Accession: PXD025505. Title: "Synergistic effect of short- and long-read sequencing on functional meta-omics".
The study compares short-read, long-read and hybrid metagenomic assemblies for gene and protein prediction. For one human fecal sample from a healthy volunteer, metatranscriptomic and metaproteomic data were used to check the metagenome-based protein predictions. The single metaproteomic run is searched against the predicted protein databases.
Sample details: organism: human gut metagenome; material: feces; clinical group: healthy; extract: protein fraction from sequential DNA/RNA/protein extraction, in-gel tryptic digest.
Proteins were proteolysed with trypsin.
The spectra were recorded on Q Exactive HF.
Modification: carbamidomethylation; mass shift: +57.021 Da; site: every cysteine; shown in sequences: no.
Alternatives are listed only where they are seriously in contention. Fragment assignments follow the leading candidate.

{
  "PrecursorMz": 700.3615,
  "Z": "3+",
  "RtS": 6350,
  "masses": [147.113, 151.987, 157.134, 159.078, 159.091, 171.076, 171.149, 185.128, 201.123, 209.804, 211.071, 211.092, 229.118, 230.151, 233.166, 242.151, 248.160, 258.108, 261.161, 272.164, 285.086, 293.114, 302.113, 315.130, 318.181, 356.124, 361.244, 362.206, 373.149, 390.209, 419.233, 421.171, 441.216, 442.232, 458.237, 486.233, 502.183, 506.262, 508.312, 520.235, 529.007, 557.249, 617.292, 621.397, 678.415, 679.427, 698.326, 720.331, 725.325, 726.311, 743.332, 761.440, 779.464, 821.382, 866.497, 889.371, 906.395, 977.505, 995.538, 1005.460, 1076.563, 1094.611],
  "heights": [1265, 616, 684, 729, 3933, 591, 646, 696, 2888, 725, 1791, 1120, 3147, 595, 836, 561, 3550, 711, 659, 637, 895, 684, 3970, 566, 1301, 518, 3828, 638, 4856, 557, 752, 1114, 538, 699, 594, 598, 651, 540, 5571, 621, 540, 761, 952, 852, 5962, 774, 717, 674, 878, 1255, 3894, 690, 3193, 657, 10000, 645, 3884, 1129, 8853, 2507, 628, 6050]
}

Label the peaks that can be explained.
mz,ion
147.113,y(1)+
157.134,internal AI-CO
159.091,immonium W
185.128,internal AI
201.123,internal VE-CO
229.118,internal VE
230.151,y(2)-H2O+
233.166,internal LF-CO
242.151,internal AIG
248.160,y(2)+
258.108,internal GAE
261.161,internal LF
293.114,internal EY
302.113,b(2)+
318.181,internal GLF
361.244,y(3)+
362.206,internal YVV
373.149,b(3)+
421.171,internal GAEY
458.237,a(4)+
486.233,b(4)+
508.312,y(4)+
621.397,y(5)+
678.415,y(6)+
725.325,b(7)-H2O+
743.332,b(7)+
779.464,y(7)+
866.497,y(8)+
906.395,b(8)+
995.538,y(9)+
1005.460,b(9)+
1094.611,y(10)+

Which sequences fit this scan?
WDAIGAEYVVESTGLFLTK
Reliability: 99%
Could also be: none close